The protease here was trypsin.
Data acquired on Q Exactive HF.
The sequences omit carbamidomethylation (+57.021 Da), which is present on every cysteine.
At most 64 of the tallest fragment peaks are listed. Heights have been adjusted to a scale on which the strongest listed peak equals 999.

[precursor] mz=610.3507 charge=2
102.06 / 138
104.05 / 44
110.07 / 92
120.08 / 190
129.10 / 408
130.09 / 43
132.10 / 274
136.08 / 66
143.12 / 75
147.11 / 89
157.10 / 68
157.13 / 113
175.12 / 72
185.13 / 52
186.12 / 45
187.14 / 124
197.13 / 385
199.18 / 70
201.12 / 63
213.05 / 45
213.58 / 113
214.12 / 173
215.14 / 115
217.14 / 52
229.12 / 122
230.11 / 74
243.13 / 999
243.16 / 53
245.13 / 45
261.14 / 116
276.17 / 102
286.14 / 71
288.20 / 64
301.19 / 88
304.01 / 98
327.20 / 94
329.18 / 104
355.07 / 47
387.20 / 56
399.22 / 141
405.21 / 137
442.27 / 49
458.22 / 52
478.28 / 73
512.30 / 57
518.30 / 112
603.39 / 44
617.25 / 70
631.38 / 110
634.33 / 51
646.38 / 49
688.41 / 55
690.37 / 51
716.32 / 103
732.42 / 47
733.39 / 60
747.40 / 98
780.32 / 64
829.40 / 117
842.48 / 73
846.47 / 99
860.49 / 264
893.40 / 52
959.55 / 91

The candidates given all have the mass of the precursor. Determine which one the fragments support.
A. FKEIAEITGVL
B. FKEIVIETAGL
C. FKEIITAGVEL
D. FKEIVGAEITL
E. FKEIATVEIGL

Candidate C: FKEIITAGVEL. In terms of matched b and y ions, the counts are 4 for A, 4 for B, 9 for C, 4 for D and 5 for E.

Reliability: high, 99%
Matched peaks: 102.06 = immonium E; 120.08 = immonium F; 132.10 = y1; 230.11 = TAG internal; 243.13 = y2-H2O; 261.14 = y2; 276.17 = b2; 286.14 = GVE internal; 329.18 = TAGV internal; 387.20 = b3-H2O; 399.22 = y4-H2O; 405.21 = b3; 518.30 = b4; 631.38 = b5; 732.42 = b6; 842.48 = b8-H2O; 860.49 = b8; 959.55 = b9